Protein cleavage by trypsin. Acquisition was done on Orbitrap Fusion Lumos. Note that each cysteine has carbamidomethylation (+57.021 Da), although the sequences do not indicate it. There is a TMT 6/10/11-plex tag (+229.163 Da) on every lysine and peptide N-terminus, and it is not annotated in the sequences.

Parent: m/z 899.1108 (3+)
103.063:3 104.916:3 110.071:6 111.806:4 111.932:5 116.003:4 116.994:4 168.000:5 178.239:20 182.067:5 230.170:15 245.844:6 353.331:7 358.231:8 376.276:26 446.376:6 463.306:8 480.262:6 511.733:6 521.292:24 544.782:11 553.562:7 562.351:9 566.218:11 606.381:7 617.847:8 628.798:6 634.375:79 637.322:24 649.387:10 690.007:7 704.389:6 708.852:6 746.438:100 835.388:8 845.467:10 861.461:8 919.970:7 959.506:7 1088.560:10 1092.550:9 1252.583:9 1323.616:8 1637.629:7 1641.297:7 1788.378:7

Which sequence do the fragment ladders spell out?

The 3+ precursor at m/z 899.1108 corresponds to a neutral mass of 2694.311 Da.

Series: y; read from: C-terminus; start: water plus a proton (19.018):
y1 376.276: +357.258 = K(+229.16)
y2 562.351: +186.075 = W
y3 649.387: +87.036 = S
y4 746.438: +97.051 = P
y5 861.461: +115.023 = D
y 1092.550: +231.089 = an open gap
y 1252.583: +160.033 = C(+57.02)
y 1323.616: +71.033 = A
Gap from the last y ion to MH+: 1371.70 = an open gap

From the N-terminus, the b series, with one proton (1.007) as its origin:
b1 358.231: +357.224 = Q with the terminal +229.16
b2 521.292: +163.061 = Y
b3 634.375: +113.083 = L/I
b5 845.467: +211.092 = a mass that would fit N + P
b6 959.506: +114.039 = N
b7 1088.560: +129.054 = E

The complement of y 1323.616 lies 284.15 from b 1088.560: a mass that would fit Q + R

Putting the steps together: QYL(211.092 Da)NE(284.15 Da)AC(231.089 Da)DPSWK. This is not a full sequence. Mass does not tell L from I, so L stands for either.

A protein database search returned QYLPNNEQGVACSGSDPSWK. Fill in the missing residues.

211.092 Da is PN, whose residues add up to 211.096.
284.15 Da is QGV, whose residues add up to 284.148.
231.089 Da is SGS, whose residues add up to 231.086.
Its calculated mass is 2694.311 Da, and the precursor gives 2694.311.

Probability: 99%
Fragment matches: {"230.170": "tag ion", "358.231": "b1", "376.276": "y1", "521.292": "b2", "562.351": "y2", "606.381": "a3", "634.375": "b3", "649.387": "y3", "746.438": "y4", "845.467": "b5", "861.461": "y5", "959.506": "b6", "1088.560": "b7", "1092.550": "y8", "1252.583": "y9", "1323.616": "y10"}